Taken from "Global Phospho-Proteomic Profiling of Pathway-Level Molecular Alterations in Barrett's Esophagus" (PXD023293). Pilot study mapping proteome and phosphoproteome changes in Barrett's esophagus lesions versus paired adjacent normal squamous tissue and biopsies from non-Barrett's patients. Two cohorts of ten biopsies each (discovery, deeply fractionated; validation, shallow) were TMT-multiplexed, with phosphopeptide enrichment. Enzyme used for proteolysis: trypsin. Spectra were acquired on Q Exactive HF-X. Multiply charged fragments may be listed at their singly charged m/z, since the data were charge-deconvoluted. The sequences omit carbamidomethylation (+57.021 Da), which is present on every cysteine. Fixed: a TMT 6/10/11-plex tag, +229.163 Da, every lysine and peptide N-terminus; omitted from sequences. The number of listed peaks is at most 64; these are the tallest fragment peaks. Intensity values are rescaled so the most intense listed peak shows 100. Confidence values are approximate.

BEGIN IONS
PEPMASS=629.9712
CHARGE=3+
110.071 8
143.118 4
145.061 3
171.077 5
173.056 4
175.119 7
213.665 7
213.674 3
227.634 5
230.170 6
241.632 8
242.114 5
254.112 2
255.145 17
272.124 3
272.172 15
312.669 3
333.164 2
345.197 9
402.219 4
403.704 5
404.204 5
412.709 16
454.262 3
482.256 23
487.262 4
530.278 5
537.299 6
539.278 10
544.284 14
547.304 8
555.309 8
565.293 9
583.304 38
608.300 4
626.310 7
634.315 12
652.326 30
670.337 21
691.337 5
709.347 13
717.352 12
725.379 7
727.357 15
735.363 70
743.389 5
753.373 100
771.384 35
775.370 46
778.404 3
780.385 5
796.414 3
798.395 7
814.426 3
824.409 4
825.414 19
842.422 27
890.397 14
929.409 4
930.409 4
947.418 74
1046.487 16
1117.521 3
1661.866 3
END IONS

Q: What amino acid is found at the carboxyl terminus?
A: R (arginine).

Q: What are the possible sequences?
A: DHTSTAVGDGSSGSQPR
Confidence: 99%
Close rivals: nothing close

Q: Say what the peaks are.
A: {"y1": 175.119, "y2": 272.172, "y4": 487.262, "y5": 544.284, "y8": 775.370, "y9": 890.397, "y10": 947.418, "y11": 1046.487, "y12": 1117.521, "b1": 345.197, "b2": 482.256, "b2(2+)": 241.632, "b3": 583.304, "b4": 670.337, "b5": 771.384, "b6": 842.422, "y2-NH3": 255.145, "y10-H2O": 929.409, "b3-H2O": 565.293, "b4-H2O": 652.326, "b5-H2O": 753.373, "b6-H2O": 824.409, "b6-H2O(2+)": 412.709, "a2": 454.262, "a3": 555.309, "a5": 743.389, "a6": 814.426, "int. GS": 145.061, "int. GD": 173.056, "int. VGD": 272.124, "immonium H": 110.071, "tag ion": 230.170}

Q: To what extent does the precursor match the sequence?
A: With a calculated m/z of 629.9713, the error comes to -0.2 ppm.